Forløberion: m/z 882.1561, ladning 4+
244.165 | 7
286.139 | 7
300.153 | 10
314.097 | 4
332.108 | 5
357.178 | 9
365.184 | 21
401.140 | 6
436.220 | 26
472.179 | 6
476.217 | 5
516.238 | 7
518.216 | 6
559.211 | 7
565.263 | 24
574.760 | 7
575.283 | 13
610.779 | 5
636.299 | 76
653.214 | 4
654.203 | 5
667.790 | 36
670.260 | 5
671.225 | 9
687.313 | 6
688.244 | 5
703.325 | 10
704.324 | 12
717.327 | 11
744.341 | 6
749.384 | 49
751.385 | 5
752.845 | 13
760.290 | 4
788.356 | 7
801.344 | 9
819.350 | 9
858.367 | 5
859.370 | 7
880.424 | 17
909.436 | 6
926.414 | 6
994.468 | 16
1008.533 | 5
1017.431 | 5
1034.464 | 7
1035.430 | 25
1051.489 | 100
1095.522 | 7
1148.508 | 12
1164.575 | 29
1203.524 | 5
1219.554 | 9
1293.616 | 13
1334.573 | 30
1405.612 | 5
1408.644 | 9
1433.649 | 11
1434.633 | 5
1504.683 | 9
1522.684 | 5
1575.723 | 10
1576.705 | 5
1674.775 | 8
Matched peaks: 365.184 [y3], 436.220 [y4], 565.263 [y5], 636.299 [y6], 749.384 [y7], 880.424 [y8], 994.468 [y9], 1051.489 [y10], 1164.575 [y11], 1293.616 [y12], 1408.644 [y13], 1522.684 [y14], 926.414 [y18(2+)], 476.217 [b4], 575.283 [b5], 704.324 [b6], 819.350 [b7], 1035.430 [b9], 518.216 [b9(2+)], 1148.508 [b10], 574.760 [b10(2+)], 1219.554 [b11], 1334.573 [b12], 667.790 [b12(2+)], 1433.649 [b13], 717.327 [b13(2+)], 1504.683 [b14], 752.845 [b14(2+)], 1575.723 [b15], 788.356 [b15(2+)], 1674.775 [b16], 1034.464 [y10-NH3], 801.344 [b7-H2O], 1017.431 [b9-H2O], 744.341 [b14-NH3(2+)], 286.139 [internal ADV], 300.153 [internal LAD], 314.097 [internal EDS-H2O], 332.108 [internal EDS], 357.178 [internal ADVA], 401.140 [internal GNND]
What it could be:
* MSKEVEDSELADVAAVSAGNNDEIGNMIAEAMSK (almost certain, 99%)
Formula: C143H237N39O58S3
Error: -0.1 ppm
Explained intensity: 84%
Bond coverage: 24 of 33
Observed mass: 3524.595 Da
Stretches of unproven order: M1-E4, S8-E9, S17-N20, M32-K34

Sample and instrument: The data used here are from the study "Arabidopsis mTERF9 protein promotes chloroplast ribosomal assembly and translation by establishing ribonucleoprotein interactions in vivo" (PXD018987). The analysed material came from Arabidopsis thaliana. Digestion: trypsin. Instrument used: Q Exactive.